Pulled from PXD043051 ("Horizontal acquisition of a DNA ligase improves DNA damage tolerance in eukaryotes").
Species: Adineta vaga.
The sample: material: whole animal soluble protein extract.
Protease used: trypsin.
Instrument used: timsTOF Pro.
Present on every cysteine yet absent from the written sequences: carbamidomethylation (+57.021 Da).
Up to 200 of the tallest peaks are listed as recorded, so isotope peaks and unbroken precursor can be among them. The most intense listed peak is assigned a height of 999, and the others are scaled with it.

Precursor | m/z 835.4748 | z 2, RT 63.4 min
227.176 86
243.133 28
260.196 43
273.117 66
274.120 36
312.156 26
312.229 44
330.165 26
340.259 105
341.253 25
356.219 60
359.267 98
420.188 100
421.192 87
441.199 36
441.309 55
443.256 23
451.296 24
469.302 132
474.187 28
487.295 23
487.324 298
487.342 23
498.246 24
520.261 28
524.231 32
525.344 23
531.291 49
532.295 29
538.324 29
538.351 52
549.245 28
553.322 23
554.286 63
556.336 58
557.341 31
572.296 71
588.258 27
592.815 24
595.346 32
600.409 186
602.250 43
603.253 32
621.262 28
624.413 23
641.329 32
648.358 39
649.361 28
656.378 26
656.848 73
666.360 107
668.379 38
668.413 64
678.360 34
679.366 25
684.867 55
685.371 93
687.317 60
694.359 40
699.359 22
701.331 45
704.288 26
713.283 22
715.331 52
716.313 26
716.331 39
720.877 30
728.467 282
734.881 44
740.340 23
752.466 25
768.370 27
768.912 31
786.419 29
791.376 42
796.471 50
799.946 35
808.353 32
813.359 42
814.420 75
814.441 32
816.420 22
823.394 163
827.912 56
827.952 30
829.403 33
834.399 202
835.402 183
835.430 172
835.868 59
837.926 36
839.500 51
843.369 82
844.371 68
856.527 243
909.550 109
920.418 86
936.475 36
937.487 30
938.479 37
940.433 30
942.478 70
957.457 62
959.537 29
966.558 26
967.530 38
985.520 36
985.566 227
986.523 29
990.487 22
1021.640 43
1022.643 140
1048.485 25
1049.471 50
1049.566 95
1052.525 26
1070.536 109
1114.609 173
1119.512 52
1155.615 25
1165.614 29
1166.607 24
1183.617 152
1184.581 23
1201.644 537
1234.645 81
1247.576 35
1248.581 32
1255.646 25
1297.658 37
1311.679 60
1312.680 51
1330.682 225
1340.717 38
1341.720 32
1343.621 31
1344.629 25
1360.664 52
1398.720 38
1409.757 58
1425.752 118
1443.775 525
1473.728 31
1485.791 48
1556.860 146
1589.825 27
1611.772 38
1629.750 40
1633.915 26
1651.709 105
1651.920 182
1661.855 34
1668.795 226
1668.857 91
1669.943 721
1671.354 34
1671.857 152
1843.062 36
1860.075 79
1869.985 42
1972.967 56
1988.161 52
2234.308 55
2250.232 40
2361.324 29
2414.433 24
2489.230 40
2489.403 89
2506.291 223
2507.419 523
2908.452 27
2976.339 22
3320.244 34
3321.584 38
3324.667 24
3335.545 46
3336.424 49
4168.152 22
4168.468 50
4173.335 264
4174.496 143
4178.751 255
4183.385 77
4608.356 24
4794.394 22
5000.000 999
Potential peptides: {"ILIESEEQQIQVLK": "confident, 99%"}
Modifications: none
Elemental formula: C74H128N18O25
Precursor error: +3.1 ppm
Intensity explained: 36%
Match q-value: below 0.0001
Stretches of unproven order: L13-K14
Assignments: 1669.943 [precursor] | 1201.644 [y10] | 1443.775 [y12] | 487.324 [y4] | 728.467 [y6] | 856.527 [y7] | 985.566 [y8] | 1330.682 [y11] | 600.409 [y5] | 1114.609 [y9] | 1183.617 [b10] | 1556.860 [y13] | 469.302 [b4] | 1425.752 [y12-H2O] | 1070.536 [b9] | 340.259 [b3] | 359.267 [y3] | 685.371 [b6] | 227.176 [b2] | 814.420 [b7] | 942.478 [b8] | 356.219 [int LIE] | 1311.679 [b11] | 556.336 [b5] | 441.309 [a4] | 1312.680 [b11 iso1] | 839.500 [y7-NH3] | 260.196 [y2] | 557.341 [b5 iso1] | 538.324 [b5-H2O] | 1165.614 [b10-H2O] | 1052.525 [b9-H2O] | 330.165 [int IES] | 312.156 [int IES-H2O] | 341.253 [y3-H2O] | 592.815 [y10-NH3++] | 451.296 [b4-H2O]